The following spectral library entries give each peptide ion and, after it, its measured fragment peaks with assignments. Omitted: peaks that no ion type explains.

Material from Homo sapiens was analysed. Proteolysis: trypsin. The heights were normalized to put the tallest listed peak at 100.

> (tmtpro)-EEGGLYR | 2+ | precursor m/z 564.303
-----
136.075 ... 47.5 = imm Y
158.092 ... 24.7 = y1-NH3
175.119 ... 100.0 = y1
305.214 ... 21.6 = cleaved tag
321.155 ... 28.9 = y2-NH3
338.182 ... 13.2 = y2
434.256 ... 17.7 = b1
649.347 ... 9.6 = a4
677.342 ... 82.1 = b4
694.352 ... 38.5 = y6
762.432 ... 12.4 = a5
790.427 ... 18.7 = b5
-----
Probability correct: 0.85

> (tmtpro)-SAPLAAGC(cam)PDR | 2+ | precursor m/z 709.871
-----
158.092 ... 13.6 = y1-NH3
175.118 ... 100.0 = y1
273.118 ... 19.2 = y2-NH3
282.180 ... 28.3 = int. APL
305.213 ... 27.2 = cleaved tag
353.217 ... 10.5 = int. APLA
364.250 ... 17.4 = a1
370.171 ... 59.3 = y3-NH3
387.197 ... 32.5 = y3
392.245 ... 64.4 = b1
410.240 ... 10.0 = int. PLAAG
435.287 ... 10.2 = a2
445.272 ... 11.4 = b2-H2O
463.282 ... 44.7 = b2
530.201 ... 12.4 = y4-NH3
570.269 ... 25.1 = int. PLAAGC(cam)
604.248 ... 19.8 = y5
645.424 ... 19.7 = a4
673.419 ... 37.0 = b4
675.286 ... 24.6 = y6
744.456 ... 19.2 = b5
746.323 ... 17.5 = y7
815.494 ... 12.0 = b6
872.511 ... 14.4 = b7
939.434 ... 26.3 = y9-NH3
956.460 ... 83.2 = y9
1027.497 ... 39.1 = y10
-----
Probability correct: 0.99